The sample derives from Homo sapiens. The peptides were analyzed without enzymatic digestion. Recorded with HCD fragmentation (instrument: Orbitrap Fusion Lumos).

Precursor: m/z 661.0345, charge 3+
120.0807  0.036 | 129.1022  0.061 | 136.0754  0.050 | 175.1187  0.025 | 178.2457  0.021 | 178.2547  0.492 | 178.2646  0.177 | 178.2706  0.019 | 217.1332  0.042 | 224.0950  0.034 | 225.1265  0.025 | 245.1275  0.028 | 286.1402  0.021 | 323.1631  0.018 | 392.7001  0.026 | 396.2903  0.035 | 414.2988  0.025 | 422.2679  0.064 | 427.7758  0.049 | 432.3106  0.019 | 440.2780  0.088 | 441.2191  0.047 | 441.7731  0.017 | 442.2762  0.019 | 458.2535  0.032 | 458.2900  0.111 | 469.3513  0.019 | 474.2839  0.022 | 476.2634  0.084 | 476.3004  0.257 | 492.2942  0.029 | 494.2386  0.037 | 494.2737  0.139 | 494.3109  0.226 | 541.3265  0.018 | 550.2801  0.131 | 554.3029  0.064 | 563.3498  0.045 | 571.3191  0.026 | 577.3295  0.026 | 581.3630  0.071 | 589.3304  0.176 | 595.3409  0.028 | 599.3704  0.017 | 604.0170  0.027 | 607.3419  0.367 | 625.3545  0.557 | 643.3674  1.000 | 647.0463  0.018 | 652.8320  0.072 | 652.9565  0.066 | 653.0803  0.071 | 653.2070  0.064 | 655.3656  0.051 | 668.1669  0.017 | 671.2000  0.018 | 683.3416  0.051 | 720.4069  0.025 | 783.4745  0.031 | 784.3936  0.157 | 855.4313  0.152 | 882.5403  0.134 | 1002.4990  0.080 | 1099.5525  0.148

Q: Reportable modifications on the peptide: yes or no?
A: The answer is no.

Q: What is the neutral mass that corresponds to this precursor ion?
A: With 1.00728 as the proton mass, (m/z − 1.00728) × 3 = 1980.082 Da.

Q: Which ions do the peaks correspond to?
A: y1 +R at 175.12; y3 +HE at 441.22; y4 +L at 554.30; y5 +E at 683.34; y6 +T at 784.39; y6++ at 392.70; y7 +A at 855.43; y8 +F at 1002.50; y9 +P at 1099.55; y9++ at 550.28; y12++ +KLV at 720.41; b3 +GDL at 286.14; b7 at 783.47; b8 +V at 882.54; b8++ at 441.77; immonium F at 120.08; b8++ 13C at 442.28

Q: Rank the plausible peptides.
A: GDLQKKLVPFATELHER (99%)